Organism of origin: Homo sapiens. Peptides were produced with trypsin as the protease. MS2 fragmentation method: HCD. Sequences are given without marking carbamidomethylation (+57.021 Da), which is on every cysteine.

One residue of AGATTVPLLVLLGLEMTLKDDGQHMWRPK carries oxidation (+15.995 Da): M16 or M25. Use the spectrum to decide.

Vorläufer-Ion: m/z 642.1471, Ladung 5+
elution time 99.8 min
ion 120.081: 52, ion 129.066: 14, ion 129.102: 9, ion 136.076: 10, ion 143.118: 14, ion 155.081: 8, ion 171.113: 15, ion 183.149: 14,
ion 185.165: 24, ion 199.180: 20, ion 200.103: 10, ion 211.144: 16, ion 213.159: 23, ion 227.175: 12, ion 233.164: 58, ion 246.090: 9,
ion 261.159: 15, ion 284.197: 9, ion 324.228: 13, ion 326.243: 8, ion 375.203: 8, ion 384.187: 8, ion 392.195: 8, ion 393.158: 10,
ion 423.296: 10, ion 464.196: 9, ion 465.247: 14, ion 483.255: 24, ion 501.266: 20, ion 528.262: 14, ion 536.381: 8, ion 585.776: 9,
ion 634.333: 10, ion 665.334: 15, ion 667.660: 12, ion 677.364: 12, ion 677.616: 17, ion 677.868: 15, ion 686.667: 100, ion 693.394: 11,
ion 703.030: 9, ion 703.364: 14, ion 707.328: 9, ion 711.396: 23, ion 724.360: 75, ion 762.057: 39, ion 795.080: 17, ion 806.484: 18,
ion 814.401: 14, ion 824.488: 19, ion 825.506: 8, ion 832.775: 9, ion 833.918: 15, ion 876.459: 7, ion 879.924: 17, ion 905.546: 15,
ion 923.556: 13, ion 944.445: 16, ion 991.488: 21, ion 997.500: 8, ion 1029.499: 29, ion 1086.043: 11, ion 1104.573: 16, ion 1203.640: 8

A fit to y8++ at 528.262, y9++ at 585.776 and y13++ at 814.401 is obtained with M25 and not with M16. The residue carrying it is M25: AGATTVPLLVLLGLEMTLKDDGQHM[+15.9949]WRPK.

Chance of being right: 0.99
Annotated peaks:
129.066: b2
129.102: y1-H2O
143.118: int(LG-CO)
171.113: int(LG)
183.149: int(PL-CO)
185.165: int(LV-CO)
199.180: int(LL-CO)
200.103: b3
211.144: int(PL)
213.159: int(LV)
227.175: int(LL)
284.197: int(LLG)
324.228: int(PLL)
326.243: int(LLV)
384.187: b5-H2O
423.296: int(VPLL)
483.255: b6-H2O
501.266: b6
528.262: y8++
536.381: int(PLLVL)
585.776: y9++
667.660: y16+++
686.667: y17+++
693.394: b8-H2O
711.396: b8
724.360: y18+++
762.057: y19+++
795.080: y20+++
806.484: b9-H2O
814.401: y13++
824.488: b9
832.775: y21+++
879.924: y14++
905.546: b10-H2O
923.556: b10
944.445: y15++
997.500: y17-CH4SO++
1029.499: y17++
1086.043: y18++